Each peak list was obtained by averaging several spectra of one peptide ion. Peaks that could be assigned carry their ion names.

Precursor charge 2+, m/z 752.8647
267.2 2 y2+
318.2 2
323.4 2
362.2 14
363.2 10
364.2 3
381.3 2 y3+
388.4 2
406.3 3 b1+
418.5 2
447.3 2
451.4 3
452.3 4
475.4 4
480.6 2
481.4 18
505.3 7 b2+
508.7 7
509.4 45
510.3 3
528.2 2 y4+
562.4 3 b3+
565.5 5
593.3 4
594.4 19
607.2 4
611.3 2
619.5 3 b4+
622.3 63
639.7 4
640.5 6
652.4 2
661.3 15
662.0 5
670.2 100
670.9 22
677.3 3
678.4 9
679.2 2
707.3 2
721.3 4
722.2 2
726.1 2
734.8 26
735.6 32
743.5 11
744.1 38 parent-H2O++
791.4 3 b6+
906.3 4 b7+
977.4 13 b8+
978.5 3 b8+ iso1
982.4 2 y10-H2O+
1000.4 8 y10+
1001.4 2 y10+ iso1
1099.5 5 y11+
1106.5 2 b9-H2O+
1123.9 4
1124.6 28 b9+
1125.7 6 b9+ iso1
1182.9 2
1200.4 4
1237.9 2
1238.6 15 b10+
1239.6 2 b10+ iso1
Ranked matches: {"[iTRAQ8plex]-TVGGGDDAFNTF": "secure, 99%"}
Mods: an iTRAQ 8-plex tag on the N-terminus
Molecular formula: C59[13C]7H97N16[15N]O23
Calculated mass: 1503.7148 Da
Share of listed intensity explained: 24%
Order taken from the database: G5-D6, T11-F12

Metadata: Species: Arabidopsis thaliana. Fragmentation by CID. Fragment masses are of low resolution, good to about 0.5 m/z.